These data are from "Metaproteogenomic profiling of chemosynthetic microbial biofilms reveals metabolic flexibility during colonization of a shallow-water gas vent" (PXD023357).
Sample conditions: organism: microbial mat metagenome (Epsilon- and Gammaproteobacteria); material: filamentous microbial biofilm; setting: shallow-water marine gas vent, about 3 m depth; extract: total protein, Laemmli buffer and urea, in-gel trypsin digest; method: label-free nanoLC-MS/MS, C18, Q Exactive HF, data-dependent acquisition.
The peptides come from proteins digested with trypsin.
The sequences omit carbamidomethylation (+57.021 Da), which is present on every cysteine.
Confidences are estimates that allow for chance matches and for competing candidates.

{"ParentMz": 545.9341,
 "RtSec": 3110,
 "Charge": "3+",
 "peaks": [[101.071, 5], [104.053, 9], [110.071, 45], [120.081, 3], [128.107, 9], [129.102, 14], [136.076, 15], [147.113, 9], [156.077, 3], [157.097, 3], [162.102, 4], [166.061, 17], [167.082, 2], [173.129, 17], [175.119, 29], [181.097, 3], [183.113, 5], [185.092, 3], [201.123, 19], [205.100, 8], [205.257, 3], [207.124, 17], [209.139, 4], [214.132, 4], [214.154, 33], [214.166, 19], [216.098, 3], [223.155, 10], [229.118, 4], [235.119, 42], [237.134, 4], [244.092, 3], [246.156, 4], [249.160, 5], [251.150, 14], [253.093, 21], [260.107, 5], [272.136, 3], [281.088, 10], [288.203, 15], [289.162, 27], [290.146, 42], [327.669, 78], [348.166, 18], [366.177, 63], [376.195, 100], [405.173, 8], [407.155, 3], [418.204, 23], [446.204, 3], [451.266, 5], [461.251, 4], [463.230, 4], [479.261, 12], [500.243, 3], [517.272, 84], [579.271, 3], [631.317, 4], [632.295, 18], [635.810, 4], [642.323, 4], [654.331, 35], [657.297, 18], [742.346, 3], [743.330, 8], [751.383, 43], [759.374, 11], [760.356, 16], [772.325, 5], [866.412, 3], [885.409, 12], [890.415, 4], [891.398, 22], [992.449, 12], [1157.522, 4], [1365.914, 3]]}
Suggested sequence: IDHLYQDPHVENR 99%
Modified residues: none
Formula: C71H106N22O23
Error: +0.2 ppm
Order not fixed by the main ion series: I1-D2
Fragment ions:
ion	m/z
y6++	376.195
y4+	517.272
y5++	327.669
b3+	366.177
Imm-H	110.071
y6+	751.383
PH internal	235.119
y5+	654.331
y1+	175.119
y2+	289.162
y3+	418.204
DH internal	253.093
a2+	201.123
b3-H2O+	348.166
PH-CO internal	207.124
Imm-Y	136.076
HL internal	251.150
b7+	885.409
b4+	479.261
HL-CO internal	223.155
a4+	451.266
Imm-Q	101.071
b2+	229.118
b5+	642.323
HV-CO internal	209.139
y9+	1157.522
b4-H2O+	461.251
HV internal	237.134
y10++	635.810
PHVE internal	463.230
y9++	579.271
y7+	866.412
QD internal	244.092
YQD internal	407.155
y4-NH3+	500.243
y2-NH3+	272.136
QD-CO internal	216.098